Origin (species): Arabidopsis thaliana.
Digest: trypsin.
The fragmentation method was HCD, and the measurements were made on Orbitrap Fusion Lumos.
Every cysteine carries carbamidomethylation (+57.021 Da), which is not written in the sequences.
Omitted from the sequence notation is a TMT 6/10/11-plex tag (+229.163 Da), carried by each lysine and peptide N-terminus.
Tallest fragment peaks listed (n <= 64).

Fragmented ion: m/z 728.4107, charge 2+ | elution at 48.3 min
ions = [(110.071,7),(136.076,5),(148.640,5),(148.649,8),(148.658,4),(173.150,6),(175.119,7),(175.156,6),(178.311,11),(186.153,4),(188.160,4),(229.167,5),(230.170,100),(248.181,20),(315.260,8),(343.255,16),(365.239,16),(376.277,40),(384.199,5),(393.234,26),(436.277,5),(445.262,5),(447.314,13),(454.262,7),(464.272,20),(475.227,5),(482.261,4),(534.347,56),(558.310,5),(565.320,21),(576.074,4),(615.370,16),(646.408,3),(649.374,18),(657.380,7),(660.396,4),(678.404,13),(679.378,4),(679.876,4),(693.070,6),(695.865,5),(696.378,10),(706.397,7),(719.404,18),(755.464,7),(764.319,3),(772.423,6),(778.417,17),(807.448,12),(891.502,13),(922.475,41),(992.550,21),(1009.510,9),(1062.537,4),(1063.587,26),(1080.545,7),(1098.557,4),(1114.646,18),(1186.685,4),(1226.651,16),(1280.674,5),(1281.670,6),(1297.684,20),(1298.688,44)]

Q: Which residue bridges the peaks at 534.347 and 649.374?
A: Peak-to-peak difference 115.027; matches aspartate (D), residue mass 115.027.

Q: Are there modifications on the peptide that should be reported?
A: No reportable modification.

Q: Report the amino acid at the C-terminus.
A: Lysine, i.e. K.

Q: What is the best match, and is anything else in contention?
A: YATLEDSAK, probability 99%

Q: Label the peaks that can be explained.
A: 136.076: imm(Y), 230.170: whole tag, 365.239: a1, 376.277: y1, 393.234: b1, 436.277: a2, 447.314: y2, 464.272: b2, 534.347: y3, 565.320: b3, 649.374: y4, 660.396: b4-H2O, 678.404: b4, 719.404: precursor-H2O^2, 778.417: y5, 807.448: b5, 891.502: y6, 922.475: b6, 992.550: y7, 1009.510: b7, 1062.537: b8-H2O, 1063.587: y8, 1080.545: b8

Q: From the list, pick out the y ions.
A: y1, y2, y3, y4, y5, y6, y7 and y8.